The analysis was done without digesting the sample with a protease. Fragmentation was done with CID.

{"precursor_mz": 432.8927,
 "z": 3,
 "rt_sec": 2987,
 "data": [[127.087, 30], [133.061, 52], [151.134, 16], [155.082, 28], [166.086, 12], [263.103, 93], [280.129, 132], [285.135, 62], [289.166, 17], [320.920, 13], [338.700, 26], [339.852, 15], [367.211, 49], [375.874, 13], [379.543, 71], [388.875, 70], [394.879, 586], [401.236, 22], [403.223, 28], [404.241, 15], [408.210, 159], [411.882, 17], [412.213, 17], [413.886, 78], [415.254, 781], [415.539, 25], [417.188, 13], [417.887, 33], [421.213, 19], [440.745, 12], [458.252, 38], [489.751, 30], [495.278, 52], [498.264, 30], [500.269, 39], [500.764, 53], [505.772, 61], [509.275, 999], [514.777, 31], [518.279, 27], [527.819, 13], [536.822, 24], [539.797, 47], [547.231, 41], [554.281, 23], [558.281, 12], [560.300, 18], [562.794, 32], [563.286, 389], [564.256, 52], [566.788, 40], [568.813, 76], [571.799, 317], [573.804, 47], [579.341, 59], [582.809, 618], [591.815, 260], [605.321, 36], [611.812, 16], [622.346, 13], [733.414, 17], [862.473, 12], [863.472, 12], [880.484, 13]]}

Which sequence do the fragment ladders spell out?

The precursor is at m/z 432.8927, its charge is 3+, and its neutral mass is 1295.656 Da.

y series, read from the C-terminus, starting from water plus a proton (19.018):
y1 133.061: +114.043 = N
y2 280.129: +147.068 = F
y3 417.188: +137.059 = H
y4 564.256: +147.068 = F
Gap between the last y ion and the whole peptide (MH+): 732.41 = an open gap

b ladder, read from the N-terminal end, beginning with a proton (1.007):
b2 155.082: +154.075 = possibly G + P
b4 458.252: +303.170 = possibly F + R
b5 605.321: +147.069 = F
b6 733.414: +128.093 = K
b7 880.484: +147.070 = F
From the last b ion to the whole peptide (MH+ - H2O): 398.17 = an open gap

Putting the steps together: <154.075><303.170>FKFHFN. This is not a full sequence.

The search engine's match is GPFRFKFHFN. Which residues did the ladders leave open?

GP accounts for the 154.075 gap (calc. 154.074).
FR accounts for the 303.170 gap (calc. 303.170).
Its calculated mass is 1295.656 Da, and the precursor gives 1295.656.

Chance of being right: 99%
Peak annotations:
- y1, 133.06
- y2, 280.13
- y3, 417.19
- y4, 564.26
- y7++, 498.26
- y8++, 571.80
- y9+++, 413.89
- b2, 155.08
- b4, 458.25
- b5, 605.32
- b6, 733.41
- b6++, 367.21
- b7, 880.48
- b7++, 440.75
- b8++, 509.28
- b9++, 582.81
- y2-NH3, 263.10
- y4-NH3, 547.23
- y7-NH3++, 489.75
- y8-NH3++, 563.29
- y9-NH3++, 611.81
- b7-H2O, 862.47
- b8-H2O++, 500.27
- b8-NH3++, 500.76
- b9-H2O++, 573.80
- a2, 127.09
- internal FH, 285.14
- internal FKFH, 560.30
- internal FRFK, 579.34
- b7-H2O 13C, 863.47